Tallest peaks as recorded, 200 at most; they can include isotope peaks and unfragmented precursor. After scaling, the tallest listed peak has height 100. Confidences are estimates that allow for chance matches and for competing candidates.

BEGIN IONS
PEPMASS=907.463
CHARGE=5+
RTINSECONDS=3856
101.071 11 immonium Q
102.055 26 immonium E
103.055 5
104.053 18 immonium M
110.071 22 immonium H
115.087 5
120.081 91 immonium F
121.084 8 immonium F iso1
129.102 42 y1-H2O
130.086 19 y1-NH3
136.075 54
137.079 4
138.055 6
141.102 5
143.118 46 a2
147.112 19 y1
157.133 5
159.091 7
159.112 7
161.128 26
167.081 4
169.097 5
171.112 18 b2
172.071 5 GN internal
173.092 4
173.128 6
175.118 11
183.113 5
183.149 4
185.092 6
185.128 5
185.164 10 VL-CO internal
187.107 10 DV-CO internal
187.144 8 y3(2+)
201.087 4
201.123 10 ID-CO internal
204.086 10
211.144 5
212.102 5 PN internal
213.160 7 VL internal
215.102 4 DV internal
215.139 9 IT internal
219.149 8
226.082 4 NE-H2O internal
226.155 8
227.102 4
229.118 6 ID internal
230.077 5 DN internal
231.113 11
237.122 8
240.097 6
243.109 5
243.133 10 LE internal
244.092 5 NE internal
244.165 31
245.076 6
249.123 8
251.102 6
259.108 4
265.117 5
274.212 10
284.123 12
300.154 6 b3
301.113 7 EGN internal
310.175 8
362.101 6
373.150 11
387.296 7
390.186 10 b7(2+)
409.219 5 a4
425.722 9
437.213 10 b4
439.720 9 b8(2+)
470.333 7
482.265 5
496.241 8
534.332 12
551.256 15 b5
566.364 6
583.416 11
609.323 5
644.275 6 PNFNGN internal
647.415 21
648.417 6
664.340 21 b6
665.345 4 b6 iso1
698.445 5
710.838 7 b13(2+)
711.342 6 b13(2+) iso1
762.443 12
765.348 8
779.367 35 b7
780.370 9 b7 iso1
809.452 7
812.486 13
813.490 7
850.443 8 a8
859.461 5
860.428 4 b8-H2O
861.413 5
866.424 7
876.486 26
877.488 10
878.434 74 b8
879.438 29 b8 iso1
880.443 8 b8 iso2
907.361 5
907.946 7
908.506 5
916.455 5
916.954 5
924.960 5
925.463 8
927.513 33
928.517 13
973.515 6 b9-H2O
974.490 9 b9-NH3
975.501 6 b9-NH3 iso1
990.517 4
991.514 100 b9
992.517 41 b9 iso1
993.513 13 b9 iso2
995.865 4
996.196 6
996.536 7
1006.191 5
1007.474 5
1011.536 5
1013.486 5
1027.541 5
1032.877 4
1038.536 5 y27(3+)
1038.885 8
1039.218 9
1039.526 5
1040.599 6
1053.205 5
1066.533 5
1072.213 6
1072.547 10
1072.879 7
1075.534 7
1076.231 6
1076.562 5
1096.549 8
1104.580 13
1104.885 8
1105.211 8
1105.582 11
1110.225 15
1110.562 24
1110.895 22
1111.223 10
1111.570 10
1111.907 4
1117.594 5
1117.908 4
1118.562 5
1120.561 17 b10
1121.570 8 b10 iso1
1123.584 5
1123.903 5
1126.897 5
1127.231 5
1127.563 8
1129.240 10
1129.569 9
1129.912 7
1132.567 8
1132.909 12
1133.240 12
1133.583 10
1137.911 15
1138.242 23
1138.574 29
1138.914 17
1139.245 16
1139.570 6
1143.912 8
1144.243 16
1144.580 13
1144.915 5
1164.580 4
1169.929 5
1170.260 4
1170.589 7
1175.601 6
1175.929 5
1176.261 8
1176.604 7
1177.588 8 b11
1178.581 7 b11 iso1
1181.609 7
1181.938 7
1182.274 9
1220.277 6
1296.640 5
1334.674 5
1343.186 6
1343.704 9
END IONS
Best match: LGEHNIDVLEGNEQFINAAK[+58.0055]IITHPNFNGNTLDNDIMLIK
Chance of being right: 25%
Precursor neutral mass: 4532.279 Da

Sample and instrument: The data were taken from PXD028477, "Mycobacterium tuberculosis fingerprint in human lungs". The study covers Homo sapiens and Mycobacterium tuberculosis H37Rv. The sample: material: exhaled breath condensate; extract: total protein, trypsin digest. The digest was prepared with trypsin. Tandem mass spectra were obtained on Q Exactive HF-X.